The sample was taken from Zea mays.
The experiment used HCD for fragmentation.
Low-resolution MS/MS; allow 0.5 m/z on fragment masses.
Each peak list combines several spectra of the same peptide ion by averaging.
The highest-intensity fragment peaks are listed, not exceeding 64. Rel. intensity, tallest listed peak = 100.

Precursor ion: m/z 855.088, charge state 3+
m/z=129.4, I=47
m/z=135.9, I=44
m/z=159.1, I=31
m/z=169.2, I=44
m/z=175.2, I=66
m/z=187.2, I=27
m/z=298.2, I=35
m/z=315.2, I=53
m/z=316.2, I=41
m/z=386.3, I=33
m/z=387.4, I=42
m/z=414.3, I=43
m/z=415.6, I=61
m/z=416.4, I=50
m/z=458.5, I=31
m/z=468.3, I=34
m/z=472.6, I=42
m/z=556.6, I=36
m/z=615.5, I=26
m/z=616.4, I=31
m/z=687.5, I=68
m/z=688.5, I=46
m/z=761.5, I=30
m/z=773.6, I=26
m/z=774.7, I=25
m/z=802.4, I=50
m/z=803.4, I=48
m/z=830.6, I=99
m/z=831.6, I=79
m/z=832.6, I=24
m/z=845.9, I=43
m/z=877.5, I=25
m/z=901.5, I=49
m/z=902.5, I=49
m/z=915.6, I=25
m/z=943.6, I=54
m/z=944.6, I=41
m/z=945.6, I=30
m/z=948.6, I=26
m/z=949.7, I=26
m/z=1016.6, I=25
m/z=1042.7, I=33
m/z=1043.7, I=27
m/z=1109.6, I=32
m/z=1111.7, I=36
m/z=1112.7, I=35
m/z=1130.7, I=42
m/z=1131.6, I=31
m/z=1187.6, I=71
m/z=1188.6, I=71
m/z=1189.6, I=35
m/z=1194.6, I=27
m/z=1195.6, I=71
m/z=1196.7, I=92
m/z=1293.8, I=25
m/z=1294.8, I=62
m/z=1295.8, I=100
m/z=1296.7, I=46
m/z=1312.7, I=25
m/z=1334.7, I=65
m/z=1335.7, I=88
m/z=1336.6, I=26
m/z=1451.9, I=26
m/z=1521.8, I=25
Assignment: RVVITGM(+15.99)GLVSVFGN(+0.98)DVDAYYDR, 0.99
PTMs: oxidation on M7 and deamidation on N15
Monoisotopic mass: 2562.2424 Da
Backbone bonds with an ion: 13 of 22
Identified fragments: 175.2 -> y1; 616.4 -> y4; 687.5 -> y5; 802.4 -> y6; 901.5 -> y7; 1016.6 -> y8; 1188.6 -> y10; 1335.7 -> y11; 1521.8 -> y13; 761.5 -> y13^2+; 468.3 -> b4; 773.6 -> b7; 387.4 -> b7^2+; 830.6 -> b8; 943.6 -> b9; 472.6 -> b9^2+; 1042.7 -> b10; 915.6 -> a9; 944.6 -> b9 isotope; 1043.7 -> b10 isotope; 1189.6 -> y10 isotope; 1336.6 -> y11 isotope